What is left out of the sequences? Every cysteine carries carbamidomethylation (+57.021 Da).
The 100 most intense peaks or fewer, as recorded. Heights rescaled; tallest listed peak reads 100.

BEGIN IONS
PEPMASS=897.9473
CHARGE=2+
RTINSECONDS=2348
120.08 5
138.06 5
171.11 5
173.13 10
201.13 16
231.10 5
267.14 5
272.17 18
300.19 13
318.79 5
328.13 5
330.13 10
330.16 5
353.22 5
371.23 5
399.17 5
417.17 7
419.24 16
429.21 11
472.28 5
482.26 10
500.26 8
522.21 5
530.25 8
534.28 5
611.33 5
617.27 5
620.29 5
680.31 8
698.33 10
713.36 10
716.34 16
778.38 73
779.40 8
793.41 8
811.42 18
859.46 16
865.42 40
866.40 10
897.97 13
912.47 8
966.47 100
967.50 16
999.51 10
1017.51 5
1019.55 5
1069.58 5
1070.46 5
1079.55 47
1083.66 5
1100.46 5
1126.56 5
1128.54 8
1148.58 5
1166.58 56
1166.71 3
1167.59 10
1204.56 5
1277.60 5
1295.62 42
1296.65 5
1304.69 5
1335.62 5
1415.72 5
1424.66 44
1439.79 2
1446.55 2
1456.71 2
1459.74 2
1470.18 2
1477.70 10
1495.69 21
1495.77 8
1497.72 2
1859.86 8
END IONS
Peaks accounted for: 272.17: y2, 419.24: y3, 534.28: y4, 778.38: y6, 865.42: y7, 966.47: y8, 1079.55: y9, 1166.58: y10, 1295.62: y11, 1424.66: y12, 1495.69: y13, 201.13: b2, 300.19: b3, 371.23: b4, 500.26: b5, 716.34: b7, 1017.51: b10, 1148.58: y10-H2O, 1277.60: y11-H2O, 1477.70: y13-H2O, 353.22: b4-H2O, 482.26: b5-H2O, 698.33: b7-H2O, 811.42: b8-H2O, 912.47: b9-H2O, 999.51: b10-H2O, 173.13: a2, 330.13: internal AEE, 120.08: imm F, 1167.59: y10 M+1
Suggested sequence: SIVAEESLTSPFDFPR (confidence 0.99)
Intensity explained: 70%
Cleavages seen: 12 of 15
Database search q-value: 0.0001
Protein match: Calcium-binding protein (CEY00_Acc27974, A0A2R6PM03)
Protein positions: 51-66
Taxon: Actinidia chinensis
Neutral mass: 1793.880 Da
Order not shown by the fragments: S1-I2, P11-F12, P15-R16

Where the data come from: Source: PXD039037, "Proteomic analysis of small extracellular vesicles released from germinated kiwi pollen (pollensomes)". The sample was sourced from Actinidia chinensis. The sample: material: extracellular vesicles from pollen; treatment: germinated pollen; medium: germination medium (10% sucrose, boric acid, calcium nitrate). The peptides result from digestion with trypsin. Acquired on TripleTOF 6600.